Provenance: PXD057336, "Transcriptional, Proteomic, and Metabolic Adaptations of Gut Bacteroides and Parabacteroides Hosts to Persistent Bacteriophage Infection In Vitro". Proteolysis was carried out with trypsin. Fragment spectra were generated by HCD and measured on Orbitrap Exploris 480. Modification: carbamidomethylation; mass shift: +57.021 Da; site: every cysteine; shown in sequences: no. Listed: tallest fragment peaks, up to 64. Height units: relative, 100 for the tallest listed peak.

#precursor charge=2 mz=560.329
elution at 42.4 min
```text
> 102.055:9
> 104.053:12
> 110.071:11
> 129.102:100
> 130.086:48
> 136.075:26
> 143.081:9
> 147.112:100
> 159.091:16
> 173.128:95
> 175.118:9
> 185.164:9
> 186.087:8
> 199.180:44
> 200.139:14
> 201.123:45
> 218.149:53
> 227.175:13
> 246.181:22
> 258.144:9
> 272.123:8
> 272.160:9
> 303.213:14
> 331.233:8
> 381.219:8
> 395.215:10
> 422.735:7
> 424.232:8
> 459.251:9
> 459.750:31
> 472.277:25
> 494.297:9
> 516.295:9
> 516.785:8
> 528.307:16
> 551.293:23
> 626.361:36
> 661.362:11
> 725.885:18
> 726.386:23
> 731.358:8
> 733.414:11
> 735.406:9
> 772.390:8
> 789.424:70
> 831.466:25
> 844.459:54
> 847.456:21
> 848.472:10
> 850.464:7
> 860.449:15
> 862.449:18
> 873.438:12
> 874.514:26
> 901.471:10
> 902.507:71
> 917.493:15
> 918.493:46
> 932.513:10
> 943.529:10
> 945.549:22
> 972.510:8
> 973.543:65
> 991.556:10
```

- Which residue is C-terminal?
  Lysine, K.

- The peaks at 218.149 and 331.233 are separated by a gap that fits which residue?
  Measured gap 113.084 versus residue mass 113.084: a match to leucine or isoleucine (L/I).

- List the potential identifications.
  #1 IRQVEYLAK	99%

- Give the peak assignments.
  102.055 [immonium E] | 129.102 [y1-H2O] | 130.086 [y1-NH3] | 136.075 [immonium Y] | 147.112 [y1] | 200.139 [y2-H2O] | 201.123 [y2-NH3] | 218.149 [y2] | 331.233 [y3] | 381.219 [b3-NH3] | 395.215 [b6++] | 494.297 [y4] | 626.361 [b5] | 772.390 [b6-NH3] | 789.424 [b6] | 850.464 [y7] | 874.514 [a7] | 902.507 [b7] | 945.549 [a8] | 973.543 [b8]

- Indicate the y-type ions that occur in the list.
  y1, y2, y3, y4 and y7.

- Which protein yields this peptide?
  Beta-eliminating lyase (HMPREF2531_00900, A0A139LSC7, Bacteroides intestinalis), residues 319 to 327; it is shared, with other genes numbering 6.

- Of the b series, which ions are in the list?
  b5, b6, b7 and b8.

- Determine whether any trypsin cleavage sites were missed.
  1: after R2.